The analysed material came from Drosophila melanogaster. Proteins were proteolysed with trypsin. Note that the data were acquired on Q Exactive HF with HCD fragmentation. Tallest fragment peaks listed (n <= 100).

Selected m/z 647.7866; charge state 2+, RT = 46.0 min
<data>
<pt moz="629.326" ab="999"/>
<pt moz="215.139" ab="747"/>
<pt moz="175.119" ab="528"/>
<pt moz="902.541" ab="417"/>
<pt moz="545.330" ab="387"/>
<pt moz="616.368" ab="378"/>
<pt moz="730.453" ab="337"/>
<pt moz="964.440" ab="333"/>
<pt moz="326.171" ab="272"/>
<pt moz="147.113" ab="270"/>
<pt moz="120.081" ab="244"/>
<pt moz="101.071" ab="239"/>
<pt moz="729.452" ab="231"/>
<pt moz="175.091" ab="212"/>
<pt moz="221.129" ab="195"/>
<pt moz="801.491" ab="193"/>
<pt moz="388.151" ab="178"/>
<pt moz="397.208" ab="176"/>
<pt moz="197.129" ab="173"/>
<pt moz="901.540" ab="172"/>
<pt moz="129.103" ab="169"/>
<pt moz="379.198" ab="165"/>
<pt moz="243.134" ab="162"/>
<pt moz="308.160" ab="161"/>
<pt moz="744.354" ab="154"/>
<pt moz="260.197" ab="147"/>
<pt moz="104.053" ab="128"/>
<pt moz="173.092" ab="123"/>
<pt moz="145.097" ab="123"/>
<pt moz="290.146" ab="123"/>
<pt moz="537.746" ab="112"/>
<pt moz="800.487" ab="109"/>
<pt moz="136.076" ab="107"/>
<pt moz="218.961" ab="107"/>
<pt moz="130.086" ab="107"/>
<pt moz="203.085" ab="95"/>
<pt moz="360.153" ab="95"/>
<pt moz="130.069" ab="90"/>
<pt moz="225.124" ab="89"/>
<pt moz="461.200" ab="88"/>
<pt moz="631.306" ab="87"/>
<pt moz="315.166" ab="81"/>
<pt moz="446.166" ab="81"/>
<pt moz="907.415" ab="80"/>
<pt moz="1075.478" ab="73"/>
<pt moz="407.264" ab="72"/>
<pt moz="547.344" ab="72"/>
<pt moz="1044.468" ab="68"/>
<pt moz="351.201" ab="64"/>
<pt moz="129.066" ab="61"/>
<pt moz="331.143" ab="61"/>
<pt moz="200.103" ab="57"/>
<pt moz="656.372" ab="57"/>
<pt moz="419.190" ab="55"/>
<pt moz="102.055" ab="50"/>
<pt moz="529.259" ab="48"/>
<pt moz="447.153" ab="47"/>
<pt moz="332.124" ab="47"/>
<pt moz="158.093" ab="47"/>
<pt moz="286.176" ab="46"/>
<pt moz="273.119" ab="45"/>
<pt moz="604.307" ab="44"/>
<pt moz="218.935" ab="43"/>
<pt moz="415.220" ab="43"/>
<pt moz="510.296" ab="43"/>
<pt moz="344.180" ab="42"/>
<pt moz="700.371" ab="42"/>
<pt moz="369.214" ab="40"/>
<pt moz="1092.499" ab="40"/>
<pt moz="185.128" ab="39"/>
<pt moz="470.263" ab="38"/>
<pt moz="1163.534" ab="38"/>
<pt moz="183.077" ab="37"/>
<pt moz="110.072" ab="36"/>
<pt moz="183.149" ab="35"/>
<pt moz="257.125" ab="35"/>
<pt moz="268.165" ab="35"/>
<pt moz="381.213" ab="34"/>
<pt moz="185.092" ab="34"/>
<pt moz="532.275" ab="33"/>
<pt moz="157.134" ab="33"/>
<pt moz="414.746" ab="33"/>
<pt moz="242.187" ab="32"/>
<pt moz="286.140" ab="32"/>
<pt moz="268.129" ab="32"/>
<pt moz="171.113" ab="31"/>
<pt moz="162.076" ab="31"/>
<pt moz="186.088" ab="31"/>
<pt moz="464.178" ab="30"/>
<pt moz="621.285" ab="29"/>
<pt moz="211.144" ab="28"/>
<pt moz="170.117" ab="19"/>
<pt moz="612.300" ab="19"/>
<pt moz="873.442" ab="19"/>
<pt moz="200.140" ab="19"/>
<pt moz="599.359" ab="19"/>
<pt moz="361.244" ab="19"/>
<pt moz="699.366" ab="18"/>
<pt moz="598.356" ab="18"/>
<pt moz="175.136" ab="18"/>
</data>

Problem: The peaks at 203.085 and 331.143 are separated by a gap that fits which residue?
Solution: The observed gap, 128.058, agrees with the residue mass of glutamine (Q), 128.059.

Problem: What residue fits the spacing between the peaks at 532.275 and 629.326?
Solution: Between the peaks lies a gap of 97.051, matching proline (P), for which the residue mass is 97.053.

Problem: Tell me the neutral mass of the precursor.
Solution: 1293.559 Da, which is the difference m/z − 1.00728 multiplied by 2.

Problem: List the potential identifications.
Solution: MAQGYDPLEDR, probability 0.90

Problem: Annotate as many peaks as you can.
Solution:
immonium Q 101.071
immonium E 102.055
immonium M 104.053
immonium Y 136.076
y1-NH3 158.093
a2 175.091
y1 175.119
b2 203.085
int(AQG) 257.125
y2-NH3 273.119
y2 290.146
y5++ 315.166
int(DPL) 326.171
b3 331.143
y3 419.190
int(QGYD) 464.178
y4 532.275
y9-H2O++ 537.746
y5-NH3 612.300
y5 629.326
y6 744.354
y7 907.415
y8 964.440
y9-NH3 1075.478
y9 1092.499
y10 1163.534